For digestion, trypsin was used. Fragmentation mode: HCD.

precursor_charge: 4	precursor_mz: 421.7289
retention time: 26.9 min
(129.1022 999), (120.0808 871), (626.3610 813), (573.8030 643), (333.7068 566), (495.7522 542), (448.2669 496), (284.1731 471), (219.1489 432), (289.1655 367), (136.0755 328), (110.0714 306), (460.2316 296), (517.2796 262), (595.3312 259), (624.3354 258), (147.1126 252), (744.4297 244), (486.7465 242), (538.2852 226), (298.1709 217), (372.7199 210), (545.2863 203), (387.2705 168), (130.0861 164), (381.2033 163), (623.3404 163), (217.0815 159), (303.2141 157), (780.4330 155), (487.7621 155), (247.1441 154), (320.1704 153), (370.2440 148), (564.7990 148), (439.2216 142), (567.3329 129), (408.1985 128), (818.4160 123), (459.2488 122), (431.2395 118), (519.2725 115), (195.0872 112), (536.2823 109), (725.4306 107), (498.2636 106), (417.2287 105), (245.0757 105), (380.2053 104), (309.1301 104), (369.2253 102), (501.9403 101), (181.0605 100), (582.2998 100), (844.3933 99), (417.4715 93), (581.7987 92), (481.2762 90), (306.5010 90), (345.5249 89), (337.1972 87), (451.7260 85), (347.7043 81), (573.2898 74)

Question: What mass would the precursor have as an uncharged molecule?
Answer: Applying (m/z − 1.00728) × 4 yields 1682.886 Da.

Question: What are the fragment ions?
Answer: 129.1022 (y(1)-H2O); 120.0808 (imm. F); 495.7522 (y(9) 2+); 448.2669 (b(3)); 219.1489 (FV-CO internal); 289.1655 (b(4)-H2O 2+); 136.0755 (imm. Y); 110.0714 (imm. H); 460.2316 (y(8) 2+); 595.3312 (b(4)); 624.3354 (y(5)); 147.1126 (y(1)); 486.7465 (y(9)-H2O 2+); 298.1709 (b(4) 2+); 545.2863 (y(10) 2+); 130.0861 (y(1)-NH3); 381.2033 (y(6) 2+); 623.3404 (b(11) 2+); 247.1441 (FV internal); 320.1704 (b(2)); 439.2216 (y(3)); 818.4160 (y(7)); 431.2395 (b(3)-NH3); 195.0872 (GH internal); 536.2823 (y(10)-H2O 2+); 417.2287 (p-H2O 4+); 380.2053 (GHGK internal); 417.4715 (p-NH3 4+); 451.7260 (y(8)-NH3 2+); 347.7043 (b(5) 2+)

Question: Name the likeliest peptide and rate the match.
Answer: RYKFVATGHGKYEK (confident)

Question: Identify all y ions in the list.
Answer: y1, y3, y5, y6, y7, y8, y9 and y10.

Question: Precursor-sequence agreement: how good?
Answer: The calculated value is m/z 421.7296, and the resulting error is -1.6 ppm.

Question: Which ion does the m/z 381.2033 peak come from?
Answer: It is y(6) 2+ at m/z 381.2033: the last 6 residues (HGKYEK), charge 2+.

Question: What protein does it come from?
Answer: Lymphocyte-specific protein 1 (LSP1, P33241), residues 317 to 330.